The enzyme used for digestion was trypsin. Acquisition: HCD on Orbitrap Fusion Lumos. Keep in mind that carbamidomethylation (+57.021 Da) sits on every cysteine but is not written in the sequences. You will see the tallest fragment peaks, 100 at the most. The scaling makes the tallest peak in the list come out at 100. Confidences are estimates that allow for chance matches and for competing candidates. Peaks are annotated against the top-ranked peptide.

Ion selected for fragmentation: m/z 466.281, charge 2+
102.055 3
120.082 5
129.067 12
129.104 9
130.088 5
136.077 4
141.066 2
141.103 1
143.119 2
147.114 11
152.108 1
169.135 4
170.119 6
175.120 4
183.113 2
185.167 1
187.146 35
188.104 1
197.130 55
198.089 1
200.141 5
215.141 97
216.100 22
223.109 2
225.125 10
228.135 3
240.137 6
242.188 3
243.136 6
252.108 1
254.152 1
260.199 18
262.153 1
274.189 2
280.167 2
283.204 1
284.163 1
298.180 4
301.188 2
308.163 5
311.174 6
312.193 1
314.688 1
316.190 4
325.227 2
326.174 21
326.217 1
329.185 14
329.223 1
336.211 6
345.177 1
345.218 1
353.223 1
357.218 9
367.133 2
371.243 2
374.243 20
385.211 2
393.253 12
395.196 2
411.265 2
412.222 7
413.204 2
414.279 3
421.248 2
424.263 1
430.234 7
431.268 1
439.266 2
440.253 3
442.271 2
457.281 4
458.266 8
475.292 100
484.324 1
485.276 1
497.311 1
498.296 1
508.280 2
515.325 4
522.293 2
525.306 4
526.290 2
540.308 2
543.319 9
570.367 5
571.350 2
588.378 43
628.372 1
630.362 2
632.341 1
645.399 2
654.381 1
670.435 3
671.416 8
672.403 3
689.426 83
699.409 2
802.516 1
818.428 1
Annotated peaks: y1+ = 147.114; y2+ = 260.199; y3+ = 374.243; y4+ = 475.292; y5+ = 588.378; y6+ = 689.426; y6++ = 345.218; y7+ = 802.516; b2+ = 243.136; y1-H2O+ = 129.104; y1-NH3+ = 130.088; y2-H2O+ = 242.188; y3-NH3+ = 357.218; y4-H2O+ = 457.281; y4-NH3+ = 458.266; y5-H2O+ = 570.367; y5-NH3+ = 571.350; y6-H2O+ = 671.416; y6-NH3+ = 672.403; y6-H2O++ = 336.211; b2-H2O+ = 225.125; b3-H2O+ = 326.174; b5-H2O+ = 540.308; a1+ = 102.055; a2+ = 215.141; a3+ = 316.190; TN-CO internal = 188.104; TN-H2O internal = 198.089; NL-CO internal = 200.141; TN internal = 216.100; NL internal = 228.135; LTN-H2O internal = 311.174; LTN internal = 329.185; TLTN internal = 430.234; LTNL internal = 442.271
Possible identities:
1. EITLTNLK (99%)
Mods: none
Theoretical neutral mass: 930.5386 Da
Precursor neutral mass: 930.547 Da
Order not shown by the fragments: none